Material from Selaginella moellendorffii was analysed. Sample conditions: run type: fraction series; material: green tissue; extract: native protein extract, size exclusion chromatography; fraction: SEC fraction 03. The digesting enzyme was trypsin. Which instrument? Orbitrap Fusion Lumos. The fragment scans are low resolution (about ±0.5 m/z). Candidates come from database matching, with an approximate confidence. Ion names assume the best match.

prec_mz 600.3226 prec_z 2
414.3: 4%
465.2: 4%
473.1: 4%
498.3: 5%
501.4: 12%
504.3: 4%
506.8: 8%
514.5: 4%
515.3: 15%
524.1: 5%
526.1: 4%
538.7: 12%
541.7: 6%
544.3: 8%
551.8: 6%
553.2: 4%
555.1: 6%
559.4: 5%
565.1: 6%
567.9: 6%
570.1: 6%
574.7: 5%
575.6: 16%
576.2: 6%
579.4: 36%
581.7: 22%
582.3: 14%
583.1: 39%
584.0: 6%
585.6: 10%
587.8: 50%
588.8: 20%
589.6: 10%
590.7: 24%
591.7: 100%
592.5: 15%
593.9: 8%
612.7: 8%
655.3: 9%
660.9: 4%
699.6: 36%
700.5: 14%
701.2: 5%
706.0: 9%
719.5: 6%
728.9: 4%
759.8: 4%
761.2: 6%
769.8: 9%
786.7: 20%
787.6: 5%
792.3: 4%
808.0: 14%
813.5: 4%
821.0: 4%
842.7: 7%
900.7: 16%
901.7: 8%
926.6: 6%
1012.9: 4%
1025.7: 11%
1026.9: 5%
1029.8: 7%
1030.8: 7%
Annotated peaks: 414.3 [b4]; 501.4 [b5]; 591.7 [precursor-18^2]; 699.6 [y6]; 700.5 [y6 13C]; 786.7 [y7]; 787.6 [y7 13C]; 813.5 [b8]; 900.7 [y8]; 901.7 [y8 13C]; 926.6 [b9]; 1025.7 [b10]; 1026.9 [b10 13C]; 1029.8 [y9]
Likeliest peptide: AVENSPSQIVR
P(correct): 0.99
Alternatives: -
Formula: C50H86N16O18 | Calculated monoisotopic mass: 1198.6306 Da | Precursor mass error: +0.0 ppm | Matched intensity: 33% | Cleavages seen: 7 of 10 | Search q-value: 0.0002 | Protein: Condensin complex subunit 1 C-terminal domain-containing protein (SELMODRAFT_162778, D8TBU8) | Residues: 1430-1440 | Protein's organism: Selaginella moellendorffii | Measured neutral mass: 1198.631 Da